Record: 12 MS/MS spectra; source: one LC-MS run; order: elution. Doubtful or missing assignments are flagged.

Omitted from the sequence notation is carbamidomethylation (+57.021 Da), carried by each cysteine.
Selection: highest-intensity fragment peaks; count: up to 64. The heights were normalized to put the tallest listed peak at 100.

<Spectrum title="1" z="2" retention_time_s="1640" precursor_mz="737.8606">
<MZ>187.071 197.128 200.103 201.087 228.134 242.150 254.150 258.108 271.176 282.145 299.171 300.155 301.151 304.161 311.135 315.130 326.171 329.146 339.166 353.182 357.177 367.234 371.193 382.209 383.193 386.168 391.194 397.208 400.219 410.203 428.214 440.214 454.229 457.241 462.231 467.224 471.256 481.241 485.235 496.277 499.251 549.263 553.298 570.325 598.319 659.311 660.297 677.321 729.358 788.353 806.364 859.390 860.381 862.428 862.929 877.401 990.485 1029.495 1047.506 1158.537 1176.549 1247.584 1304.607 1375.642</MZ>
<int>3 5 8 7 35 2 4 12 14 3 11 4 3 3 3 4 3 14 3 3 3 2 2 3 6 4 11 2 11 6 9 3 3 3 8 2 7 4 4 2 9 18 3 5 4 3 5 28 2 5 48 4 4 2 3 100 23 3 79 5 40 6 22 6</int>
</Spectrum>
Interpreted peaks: 304.16 y2; 391.19 y3; 462.23 y4; 549.26 y5; 677.32 y6; 806.36 y7; 877.40 y8; 990.49 y9; 1047.51 y10; 1176.55 y11; 1247.58 y12; 1304.61 y13; 1375.64 y14; 228.13 b3; 299.17 b4; 428.21 b5; 485.24 b6; 598.32 b7; 659.31 y6-H2O; 660.30 y6-NH3; 788.35 y7-H2O; 859.39 y8-H2O; 860.38 y8-NH3; 1029.50 y10-H2O; 1158.54 y11-H2O; 410.20 b5-H2O; 467.22 b6-H2O; 271.18 a4; 400.22 a5; 457.24 a6; 570.33 a7; 187.07 int. EG; 200.10 int. AGA; 201.09 int. AE; 242.15 int. GLA; 258.11 int. EQ; 282.15 int. EGL-H2O; 300.16 int. EGL; 311.14 int. AEQ-H2O; 315.13 int. GAEG; 329.15 int. AEQ; 371.19 int. AEGL
Best candidate: VAGAEGLAEQSASER
Chance of being right: 99%
Modified residues: none
Elemental formula: C59H99N19O25
Monoisotopic mass: 1473.7059 Da
Species: Chaetomium thermophilum

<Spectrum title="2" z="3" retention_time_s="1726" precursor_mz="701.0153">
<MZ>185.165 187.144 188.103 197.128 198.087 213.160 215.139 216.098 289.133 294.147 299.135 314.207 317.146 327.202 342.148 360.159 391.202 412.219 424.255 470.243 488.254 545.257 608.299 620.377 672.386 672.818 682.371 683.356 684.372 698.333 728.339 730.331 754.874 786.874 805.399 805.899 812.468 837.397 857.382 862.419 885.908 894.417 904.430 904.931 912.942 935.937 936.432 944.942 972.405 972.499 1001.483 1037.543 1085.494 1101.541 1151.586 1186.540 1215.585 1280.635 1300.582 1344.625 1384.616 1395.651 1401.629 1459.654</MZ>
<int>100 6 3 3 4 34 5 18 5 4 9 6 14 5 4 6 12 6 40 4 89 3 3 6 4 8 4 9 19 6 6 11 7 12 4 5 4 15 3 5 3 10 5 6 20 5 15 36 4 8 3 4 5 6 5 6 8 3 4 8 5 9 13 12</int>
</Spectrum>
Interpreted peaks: 294.15 y2; 391.20 y3; 488.25 y4; 684.37 y6; 812.47 y7; 972.50 y8; 1101.54 y9; 1215.59 y10; 608.30 y10++; 1344.63 y11; 672.82 y11++; 1459.65 y12; 730.33 y12++; 786.87 y13++; 837.40 y14++; 894.42 y15++; 944.94 y16++; 1001.48 y17++; 213.16 b2; 314.21 b3; 327.20 y3-CH4SO; 424.26 y4-CH4SO; 470.24 y4-H2O; 620.38 y6-CH4SO; 1037.54 y9-CH4SO; 1151.59 y10-CH4SO; 1280.64 y11-CH4SO; 1395.65 y12-CH4SO; 698.33 y12-CH4SO++; 754.87 y13-CH4SO++; 805.40 y14-CH4SO++; 862.42 y15-CH4SO++; 885.91 y15-NH3++; 912.94 y16-CH4SO++; 935.94 y16-H2O++; 936.43 y16-NH3++; 185.17 a2; 187.14 int. IT-CO; 188.10 int. TN-CO; 197.13 int. PV; 198.09 int. TN-H2O; 215.14 int. IT; 216.10 int. TN; 289.13 int. CK; 299.14 int. TNT-H2O; 317.15 int. TNT; 342.15 int. PPM(ox); 805.90 y14-CH4SO++ 13C
Best candidate: VITNTLDENECKPVPPM(ox)K
Chance of being right: 99%
Modified residues: oxidation on M17
Elemental formula: C89H149N23O31S2
Monoisotopic mass: 2100.0231 Da
Species: Chaetomium thermophilum

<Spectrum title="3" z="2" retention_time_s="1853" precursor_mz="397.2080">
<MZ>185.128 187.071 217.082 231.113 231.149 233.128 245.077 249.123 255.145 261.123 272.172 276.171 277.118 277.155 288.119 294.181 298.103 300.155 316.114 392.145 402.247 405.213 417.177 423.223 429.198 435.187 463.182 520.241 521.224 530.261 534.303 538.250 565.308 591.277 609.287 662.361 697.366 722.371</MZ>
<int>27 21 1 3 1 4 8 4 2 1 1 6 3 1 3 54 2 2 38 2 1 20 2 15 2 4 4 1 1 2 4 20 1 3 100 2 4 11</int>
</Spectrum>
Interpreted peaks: 294.18 y2; 423.22 y3; 538.25 y4; 609.29 y5; 722.37 y6; 185.13 b2; 276.17 y2-H2O; 277.16 y2-NH3; 405.21 y3-H2O; 520.24 y4-H2O; 521.22 y4-NH3; 591.28 y5-H2O; 187.07 int. AD; 217.08 int. DE-CO; 245.08 int. DE; 249.12 int. EF-CO; 277.12 int. EF; 298.10 int. ADE-H2O; 300.16 int. LAD; 316.11 int. ADE; 392.15 int. DEF; 429.20 int. LADE; 463.18 int. ADEF
Best candidate: ALADEFK
Chance of being right: 99%
Modified residues: none
Elemental formula: C36H56N8O12
Monoisotopic mass: 792.4018 Da
Species: Chaetomium thermophilum

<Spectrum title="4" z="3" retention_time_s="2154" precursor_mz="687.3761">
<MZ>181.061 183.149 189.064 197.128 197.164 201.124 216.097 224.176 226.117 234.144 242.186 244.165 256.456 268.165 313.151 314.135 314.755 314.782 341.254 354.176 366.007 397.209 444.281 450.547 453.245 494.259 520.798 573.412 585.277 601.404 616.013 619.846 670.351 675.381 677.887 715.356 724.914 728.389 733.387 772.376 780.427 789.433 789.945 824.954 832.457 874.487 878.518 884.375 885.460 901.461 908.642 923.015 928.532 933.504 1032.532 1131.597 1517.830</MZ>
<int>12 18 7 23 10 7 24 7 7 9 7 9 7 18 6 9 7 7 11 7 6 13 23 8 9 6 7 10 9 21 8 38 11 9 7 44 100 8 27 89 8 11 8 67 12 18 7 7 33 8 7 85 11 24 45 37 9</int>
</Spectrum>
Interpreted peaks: 520.80 y9++; 619.85 y11++; 724.91 y13++; 789.43 y14++; 824.95 y15++; 874.49 y16++; 923.02 y17++; 216.10 b2; 313.15 b3; 780.43 y14-H2O++; 268.17 int. PVA; 314.14 int. PES; 397.21 int. PVAE; 494.26 int. PVAEP
Best candidate: SQPVAEPLPTPPESSVLRR
Chance of being right: 90%
Modified residues: none
Elemental formula: C90H150N26O29
Monoisotopic mass: 2059.1062 Da
Species: Chaetomium thermophilum

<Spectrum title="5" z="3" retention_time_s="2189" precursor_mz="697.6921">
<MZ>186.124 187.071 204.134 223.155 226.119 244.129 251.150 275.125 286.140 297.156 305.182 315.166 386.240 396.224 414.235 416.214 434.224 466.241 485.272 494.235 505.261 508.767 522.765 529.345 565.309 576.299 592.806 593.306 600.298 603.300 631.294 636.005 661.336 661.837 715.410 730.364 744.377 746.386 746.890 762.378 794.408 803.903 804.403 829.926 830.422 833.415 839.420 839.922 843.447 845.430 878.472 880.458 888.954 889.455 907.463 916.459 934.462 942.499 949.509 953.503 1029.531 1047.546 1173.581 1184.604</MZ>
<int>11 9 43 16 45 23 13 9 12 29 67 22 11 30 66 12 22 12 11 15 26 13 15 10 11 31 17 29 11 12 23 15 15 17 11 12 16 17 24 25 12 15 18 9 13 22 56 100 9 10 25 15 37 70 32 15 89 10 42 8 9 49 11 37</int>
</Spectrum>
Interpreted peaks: 204.13 y2; 305.18 y3; 434.22 y4; 505.26 y5; 576.30 y6; 762.38 y7; 833.42 y8; 934.46 y9; 1047.55 y10; 1184.60 y11; 592.81 y11++; 661.34 y12++; 746.39 y14++; 803.90 y15++; 839.42 y16++; 888.95 y17++; 187.07 b2; 315.17 b3; 414.24 b4; 485.27 b5; 600.30 b6; 907.46 b9; 522.77 b10++; 186.12 y2-H2O; 416.21 y4-H2O; 244.13 y5-H2O++; 916.46 y9-H2O; 1029.53 y10-H2O; 830.42 y16-H2O++; 297.16 b3-H2O; 396.22 b4-H2O; 889.46 b9-H2O; 386.24 a4; 223.16 int. HI-CO; 251.15 int. HI; 275.13 int. HH; 286.14 int. VAD; 661.84 y12++ 13C; 746.89 y14++ 13C; 804.40 y15++ 13C; 839.92 y16++ 13C
Best candidate: ADKVADVAHHITAWAAETGK
Chance of being right: 99%
Modified residues: none
Elemental formula: C92H143N27O29
Monoisotopic mass: 2090.0545 Da
Species: Chaetomium thermophilum

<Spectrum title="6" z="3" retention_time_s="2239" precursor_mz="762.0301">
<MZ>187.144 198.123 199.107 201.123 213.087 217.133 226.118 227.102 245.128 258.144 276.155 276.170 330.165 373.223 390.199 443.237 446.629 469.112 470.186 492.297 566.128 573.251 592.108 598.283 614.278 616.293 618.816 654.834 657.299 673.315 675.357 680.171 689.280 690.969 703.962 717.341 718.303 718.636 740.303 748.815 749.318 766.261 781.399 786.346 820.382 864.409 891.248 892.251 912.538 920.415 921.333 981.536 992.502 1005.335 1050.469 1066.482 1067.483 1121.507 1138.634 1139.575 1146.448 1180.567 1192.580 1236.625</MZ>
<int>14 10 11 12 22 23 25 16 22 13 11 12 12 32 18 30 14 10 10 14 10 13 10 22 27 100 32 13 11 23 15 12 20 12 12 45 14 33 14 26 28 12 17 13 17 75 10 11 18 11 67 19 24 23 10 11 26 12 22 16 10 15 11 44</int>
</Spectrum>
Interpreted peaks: 921.33 y8; 1146.45 y10; 330.17 b3; 912.54 b8; 1138.63 b10; 201.12 a2
Best candidate: IDTLIKLDPEPQPEDDGHDH
Chance of being right: 60%

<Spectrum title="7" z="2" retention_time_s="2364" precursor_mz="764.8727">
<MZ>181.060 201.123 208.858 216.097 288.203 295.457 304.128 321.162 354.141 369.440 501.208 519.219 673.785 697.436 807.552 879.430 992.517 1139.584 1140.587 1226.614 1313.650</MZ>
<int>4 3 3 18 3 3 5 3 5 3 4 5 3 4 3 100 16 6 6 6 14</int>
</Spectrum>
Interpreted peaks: 879.43 y8; 992.52 y9; 1139.58 y10; 1226.61 y11; 1313.65 y12; 216.10 b2; 519.22 b5-H2O; 1140.59 y10 13C
Best candidate: SQSSFLPFSSSAQR
Chance of being right: 90%
Modified residues: none
Elemental formula: C66H101N19O23
Monoisotopic mass: 1527.7318 Da
Species: Chaetomium thermophilum

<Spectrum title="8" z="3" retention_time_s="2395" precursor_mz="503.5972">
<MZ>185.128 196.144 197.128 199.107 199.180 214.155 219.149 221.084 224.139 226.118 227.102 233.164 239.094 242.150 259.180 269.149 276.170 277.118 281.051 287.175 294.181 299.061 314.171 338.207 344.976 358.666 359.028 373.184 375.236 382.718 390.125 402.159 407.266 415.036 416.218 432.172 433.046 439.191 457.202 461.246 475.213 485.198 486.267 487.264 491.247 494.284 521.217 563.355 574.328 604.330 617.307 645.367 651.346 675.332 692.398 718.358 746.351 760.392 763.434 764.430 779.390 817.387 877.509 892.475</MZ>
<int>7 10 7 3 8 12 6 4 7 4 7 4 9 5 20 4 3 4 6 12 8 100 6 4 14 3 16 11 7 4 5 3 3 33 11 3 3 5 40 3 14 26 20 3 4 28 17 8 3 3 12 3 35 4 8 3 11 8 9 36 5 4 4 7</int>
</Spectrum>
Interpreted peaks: 294.18 y2; 407.27 y3; 563.36 y5; 692.40 y6; 763.43 y7; 892.48 y8; 373.18 b3; 486.27 b4; 617.31 b5; 746.35 b6; 817.39 b7; 276.17 y2-H2O; 718.36 a6
Best candidate: RTDLMEAEGVIFK
Chance of being right: 90%
Modified residues: none
Elemental formula: C66H109N17O21S
Monoisotopic mass: 1507.7705 Da
Species: Chaetomium thermophilum

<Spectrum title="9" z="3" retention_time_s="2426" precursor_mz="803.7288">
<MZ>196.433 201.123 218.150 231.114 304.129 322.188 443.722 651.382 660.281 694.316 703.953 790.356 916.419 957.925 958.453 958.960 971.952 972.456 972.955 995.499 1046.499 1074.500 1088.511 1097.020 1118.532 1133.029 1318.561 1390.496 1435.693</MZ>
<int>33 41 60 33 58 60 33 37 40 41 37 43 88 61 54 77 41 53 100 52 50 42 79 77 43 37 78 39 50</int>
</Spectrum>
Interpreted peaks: 218.15 y2; 660.28 b5; 1088.51 b9; 1318.56 b11; 972.46 b17++; 201.12 y2-NH3; 1118.53 y20-NH3++; 972.96 b17++ 13C
Best candidate: REDCVLVTDDDDRIAGIFTAK
Chance of being right: 90%
Modified residues: only the fixed ones
Elemental formula: C101H165N29O37S
Monoisotopic mass: 2408.1642 Da
Species: Chaetomium thermophilum

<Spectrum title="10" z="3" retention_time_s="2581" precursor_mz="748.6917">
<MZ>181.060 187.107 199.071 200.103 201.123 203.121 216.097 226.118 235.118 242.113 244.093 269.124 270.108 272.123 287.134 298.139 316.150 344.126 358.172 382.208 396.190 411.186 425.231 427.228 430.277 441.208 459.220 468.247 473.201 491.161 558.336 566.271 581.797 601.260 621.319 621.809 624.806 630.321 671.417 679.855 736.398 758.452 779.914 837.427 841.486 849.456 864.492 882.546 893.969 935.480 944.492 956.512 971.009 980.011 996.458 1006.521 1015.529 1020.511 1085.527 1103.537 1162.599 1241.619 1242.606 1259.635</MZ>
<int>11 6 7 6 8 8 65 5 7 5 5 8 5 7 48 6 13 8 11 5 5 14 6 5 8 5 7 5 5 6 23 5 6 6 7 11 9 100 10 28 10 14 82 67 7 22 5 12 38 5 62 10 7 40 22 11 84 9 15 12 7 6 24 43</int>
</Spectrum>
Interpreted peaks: 430.28 y4; 558.34 y5; 671.42 y6; 758.45 y7; 1020.51 y9; 624.81 y11++; 566.27 b5; 996.46 b9; 841.49 y8-CH4SO; 956.51 y9-CH4SO; 203.12 a2
Best candidate: VMTPHPDFAPMDM(ox)SIQAALR
Chance of being right: 85%
Alternatives: VMTPHPDFAPM(ox)DMSIQAALR 5%
Modified residues: oxidation on M13
Elemental formula: C97H154N26O29S3
Monoisotopic mass: 2243.0537 Da
Species: Chaetomium thermophilum
Apparently also in the isolation window: SQAATLDSLVPPTDEFELRR, 3+, precursor 749.05. Ions: 216.10 b2; 287.13 b3; 358.17 b4; 459.22 b5; 849.46 y6; 1259.64 y10

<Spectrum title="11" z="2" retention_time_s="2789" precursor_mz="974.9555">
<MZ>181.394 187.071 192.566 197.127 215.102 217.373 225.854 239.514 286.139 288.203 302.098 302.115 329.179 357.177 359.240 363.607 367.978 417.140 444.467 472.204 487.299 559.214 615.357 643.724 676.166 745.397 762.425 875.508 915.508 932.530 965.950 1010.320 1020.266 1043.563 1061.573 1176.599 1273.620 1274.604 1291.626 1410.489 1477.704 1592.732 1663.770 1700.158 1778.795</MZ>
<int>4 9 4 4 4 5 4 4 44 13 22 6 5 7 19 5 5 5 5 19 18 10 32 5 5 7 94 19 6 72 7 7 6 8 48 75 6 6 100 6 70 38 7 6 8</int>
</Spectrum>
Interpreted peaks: 288.20 y2; 359.24 y3; 487.30 y4; 615.36 y5; 762.43 y6; 875.51 y7; 932.53 y8; 1061.57 y9; 1176.60 y10; 1291.63 y11; 1477.70 y12; 1592.73 y13; 1663.77 y14; 1778.80 y15; 286.14 b3; 357.18 b4; 472.20 b5; 745.40 y6-NH3; 915.51 y8-NH3; 1043.56 y9-H2O; 1273.62 y11-H2O; 1274.60 y11-NH3; 329.18 a4; 965.95 prec-H2O++; 187.07 int. DA; 215.10 int. VD; 302.10 int. DAD; 302.12 int. DW; 417.14 int. DWD
Best candidate: AVDADWDDEGIFQQALR
Chance of being right: 99%
Modified residues: none
Elemental formula: C85H125N23O30
Monoisotopic mass: 1947.8963 Da
Species: Chaetomium thermophilum

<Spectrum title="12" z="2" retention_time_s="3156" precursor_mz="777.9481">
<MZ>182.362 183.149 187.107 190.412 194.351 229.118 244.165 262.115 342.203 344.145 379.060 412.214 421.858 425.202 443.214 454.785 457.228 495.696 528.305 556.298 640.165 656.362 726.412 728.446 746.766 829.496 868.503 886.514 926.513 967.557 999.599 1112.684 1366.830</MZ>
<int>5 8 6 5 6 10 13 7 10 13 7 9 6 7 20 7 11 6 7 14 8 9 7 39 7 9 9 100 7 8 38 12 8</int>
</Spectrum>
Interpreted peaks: 728.45 y6; 829.50 y7; 886.51 y8; 999.60 y9; 1112.68 y10; 443.21 b4; 556.30 b5; 868.50 y8-H2O; 425.20 b4-H2O; 187.11 a2; 528.31 a5; 229.12 int. DL; 342.20 int. LDL; 344.15 int. DLD; 457.23 int. DLDL
Best candidate: VDLDLIGTPPFIVR
Chance of being right: 90%
Modified residues: none
Elemental formula: C73H119N17O20
Monoisotopic mass: 1553.8817 Da
Species: Chaetomium thermophilum

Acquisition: Sample species: Thermochaetoides thermophila. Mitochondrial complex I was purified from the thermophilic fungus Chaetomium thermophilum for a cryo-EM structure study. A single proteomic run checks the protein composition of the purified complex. Sample details: material: purified mitochondrial complex I. Protease for the digest: trypsin. Instrument and fragmentation method: Orbitrap Fusion Lumos, HCD.